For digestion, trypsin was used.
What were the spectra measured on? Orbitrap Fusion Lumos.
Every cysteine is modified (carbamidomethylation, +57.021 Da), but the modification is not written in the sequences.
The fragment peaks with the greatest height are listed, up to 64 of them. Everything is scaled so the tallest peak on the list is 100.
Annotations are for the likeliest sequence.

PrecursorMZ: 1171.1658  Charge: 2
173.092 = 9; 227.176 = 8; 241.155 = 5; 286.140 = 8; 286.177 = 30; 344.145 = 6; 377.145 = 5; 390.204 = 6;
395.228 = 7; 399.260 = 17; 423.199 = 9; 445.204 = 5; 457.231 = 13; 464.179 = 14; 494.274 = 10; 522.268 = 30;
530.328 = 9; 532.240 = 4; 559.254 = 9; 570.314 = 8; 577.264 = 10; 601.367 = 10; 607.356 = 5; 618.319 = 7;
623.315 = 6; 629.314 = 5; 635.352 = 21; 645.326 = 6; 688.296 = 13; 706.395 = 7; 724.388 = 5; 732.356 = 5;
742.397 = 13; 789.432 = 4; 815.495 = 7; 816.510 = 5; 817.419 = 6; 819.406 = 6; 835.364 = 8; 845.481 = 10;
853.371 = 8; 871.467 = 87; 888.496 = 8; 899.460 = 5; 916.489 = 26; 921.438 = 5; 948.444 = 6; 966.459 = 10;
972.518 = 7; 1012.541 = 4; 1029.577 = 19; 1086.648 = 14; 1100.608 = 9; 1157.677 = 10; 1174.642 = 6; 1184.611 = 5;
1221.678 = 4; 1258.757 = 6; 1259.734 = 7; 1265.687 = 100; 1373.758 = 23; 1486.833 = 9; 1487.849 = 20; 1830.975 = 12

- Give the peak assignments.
  y5 530.328; y6 601.367; y8 815.495; y11 1086.648; y12 1157.677; y14 1373.758; y15 1486.833; b2 173.092; b3 286.177; b4 399.260; b7 742.397; b7-18 724.388; internal IDD 344.145; internal IIDD 457.231

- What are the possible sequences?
  TAIIIDDIIDTAGTITLAAQALK, 99%